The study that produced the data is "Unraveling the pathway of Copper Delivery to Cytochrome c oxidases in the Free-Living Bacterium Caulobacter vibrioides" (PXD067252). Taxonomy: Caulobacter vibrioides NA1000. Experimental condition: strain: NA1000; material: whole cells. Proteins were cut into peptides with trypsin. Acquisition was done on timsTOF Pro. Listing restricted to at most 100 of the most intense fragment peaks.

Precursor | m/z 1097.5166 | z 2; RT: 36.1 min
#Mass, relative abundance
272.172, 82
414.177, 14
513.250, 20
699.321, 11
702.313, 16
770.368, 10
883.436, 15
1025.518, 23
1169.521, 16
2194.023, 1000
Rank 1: FHEVWALAAGSWHGSGNDPR (probable)
Monoisotopic mass: 2193.0140 Da; Error: +2.1 ppm; Matched intensity: 100%; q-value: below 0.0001; Measured neutral mass: 2193.019 Da
Assignments: 2194.023 prec; 272.172 y2; 1025.518 b9; 513.250 b4; 1169.521 y11; 702.313 y7; 883.436 b7; 414.177 b3; 699.321 b5; 770.368 b6